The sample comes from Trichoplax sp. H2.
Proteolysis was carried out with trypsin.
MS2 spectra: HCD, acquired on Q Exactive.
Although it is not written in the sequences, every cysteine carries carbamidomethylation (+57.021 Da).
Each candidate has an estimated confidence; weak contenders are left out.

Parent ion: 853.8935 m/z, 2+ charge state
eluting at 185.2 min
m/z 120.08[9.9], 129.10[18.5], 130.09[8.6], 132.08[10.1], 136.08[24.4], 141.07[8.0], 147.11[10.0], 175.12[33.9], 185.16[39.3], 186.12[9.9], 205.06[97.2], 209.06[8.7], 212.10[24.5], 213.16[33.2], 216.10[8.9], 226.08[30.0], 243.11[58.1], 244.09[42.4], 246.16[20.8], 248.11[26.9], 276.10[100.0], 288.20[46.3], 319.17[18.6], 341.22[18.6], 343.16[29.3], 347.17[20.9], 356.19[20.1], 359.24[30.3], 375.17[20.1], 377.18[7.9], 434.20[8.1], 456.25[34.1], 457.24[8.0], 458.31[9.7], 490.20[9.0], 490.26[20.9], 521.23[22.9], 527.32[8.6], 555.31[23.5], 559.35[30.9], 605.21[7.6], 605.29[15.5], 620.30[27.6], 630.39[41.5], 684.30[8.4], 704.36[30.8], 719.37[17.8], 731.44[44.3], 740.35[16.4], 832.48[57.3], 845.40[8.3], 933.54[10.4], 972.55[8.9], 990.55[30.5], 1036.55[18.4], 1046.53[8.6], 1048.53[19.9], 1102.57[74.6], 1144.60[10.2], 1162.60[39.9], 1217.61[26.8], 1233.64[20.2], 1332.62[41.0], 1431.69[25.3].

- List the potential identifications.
  M[Oxidation]GAVDDPTTVVDSDLR
Posterior probability: 90%

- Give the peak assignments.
  141.07 is b2-CH4SO; 175.12 is y1; 205.06 is b2; 212.10 is b3-CH4SO; 248.11 is a3; 276.10 is b3; 288.20 is y2; 343.16 is int(GAVD); 347.17 is a4; 375.17 is b4; 490.20 is b5; 490.26 is y4; 605.21 is b6; 605.29 is y5; 704.36 is y6; 845.40 is parent-NH3++; 1102.57 is y10; 1217.61 is y11; 1332.62 is y12; 1431.69 is y13

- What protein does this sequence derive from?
  Glucose-methanol-choline oxidoreductase N-terminal domain-containing protein (TRIADDRAFT_53208, B3RNL5, Trichoplax adhaerens), residues 502 to 517.

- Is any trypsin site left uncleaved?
  Zero missed sites.

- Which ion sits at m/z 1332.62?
  m/z 1332.62 is identified as y12, representing the last 12 residues (DDPTTVVDSDLR), charge 1+.